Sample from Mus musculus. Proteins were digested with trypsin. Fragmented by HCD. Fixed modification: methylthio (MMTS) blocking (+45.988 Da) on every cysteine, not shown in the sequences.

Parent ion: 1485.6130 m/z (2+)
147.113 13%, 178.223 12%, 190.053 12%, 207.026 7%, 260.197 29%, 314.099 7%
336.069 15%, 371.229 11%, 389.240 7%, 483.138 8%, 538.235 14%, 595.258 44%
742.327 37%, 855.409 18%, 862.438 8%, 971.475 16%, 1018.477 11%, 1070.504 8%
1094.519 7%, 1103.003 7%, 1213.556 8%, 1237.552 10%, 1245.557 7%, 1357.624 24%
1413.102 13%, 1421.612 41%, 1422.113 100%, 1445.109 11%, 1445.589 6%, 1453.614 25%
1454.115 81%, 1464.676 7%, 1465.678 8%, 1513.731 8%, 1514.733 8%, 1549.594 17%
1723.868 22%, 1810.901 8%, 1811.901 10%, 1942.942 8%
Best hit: (ac)-M(ox)EDSM(ox)DMDMSPLRPQNYLFGCELK [likely, 70%]; alternatively (ac)-M(ox)EDSMDM(ox)DMSPLRPQNYLFGCELK [unlikely, 20%]; alternatively (ac)-MEDSM(ox)DM(ox)DMSPLRPQNYLFGCELK [unlikely, 5%]
These differ only in where the modification sits.
Protein: Nucleophosmin (Npm1, Q61937)
Explained peaks (first sequence):
147.113 13% y1, 178.223 12% unknown, 190.053 12% b1, 207.026 7% internal-GC, 260.197 29% y2, 314.099 7% unknown
336.069 15% internal-GCE, 371.229 11% y3-H2O, 389.240 7% y3, 483.138 8% internal-FGCE, 538.235 14% y4, 595.258 44% y5
742.327 37% y6, 855.409 18% y7, 862.438 8% y14++, 971.475 16% y16++, 1018.477 11% y8, 1070.504 8% unknown
1094.519 7% unknown, 1103.003 7% unknown, 1213.556 8% unknown, 1237.552 10% unknown, 1245.557 7% unknown, 1357.624 24% y11
1413.102 13% unknown, 1421.612 41% unknown, 1422.113 100% unknown, 1445.109 11% unknown, 1445.589 6% unknown, 1453.614 25% parent-CH4SO++
1454.115 81% parent-CH4SO++ iso1, 1464.676 7% unknown, 1465.678 8% unknown, 1513.731 8% y12, 1514.733 8% y12 iso1, 1549.594 17% b13-CH4SO
1723.868 22% y14, 1810.901 8% y15, 1811.901 10% y15 iso1, 1942.942 8% unknown